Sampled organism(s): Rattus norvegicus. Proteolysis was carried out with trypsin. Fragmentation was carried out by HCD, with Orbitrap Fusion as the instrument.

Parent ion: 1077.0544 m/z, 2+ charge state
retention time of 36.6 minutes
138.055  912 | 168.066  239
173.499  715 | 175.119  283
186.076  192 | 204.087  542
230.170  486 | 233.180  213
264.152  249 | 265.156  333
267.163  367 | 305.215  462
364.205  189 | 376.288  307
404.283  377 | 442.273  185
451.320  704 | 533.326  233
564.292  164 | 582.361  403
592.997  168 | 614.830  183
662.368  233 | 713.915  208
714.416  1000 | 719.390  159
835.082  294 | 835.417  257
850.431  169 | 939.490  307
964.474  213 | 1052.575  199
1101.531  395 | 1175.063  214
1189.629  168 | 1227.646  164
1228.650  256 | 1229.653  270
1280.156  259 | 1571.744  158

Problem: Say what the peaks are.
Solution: y1 +K[TMTpro] at 451.32 | y2 +M at 582.36 | y5 +NQD at 939.49 | y6 +I at 1052.58 | y7 +H at 1189.63 | b1 +[TMTpro]-V at 404.28 | b2 +E at 533.33 | b3 +E at 662.37 | b4 +G at 719.39 | b5 +M at 850.43 | b6 +N at 964.47 | b7 +H at 1101.53 | b11 at 1571.74 | a1 at 376.29 | tag ion at 305.22

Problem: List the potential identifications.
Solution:
* [TMTpro]-VEEGMNHINQDMK[TMTpro] (confident)

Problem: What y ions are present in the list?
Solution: y1, y2, y5, y6 and y7.

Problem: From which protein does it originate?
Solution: Isoform 2 of Synaptosomal-associated protein 25 (Snap25, P60881-2), residues 60 to 72 (not unique: other genes encoding it, 1).

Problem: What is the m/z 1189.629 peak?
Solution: The peak at m/z 1189.629 belongs to y7, i.e. the last 7 residues (HINQDMK), charge 1+.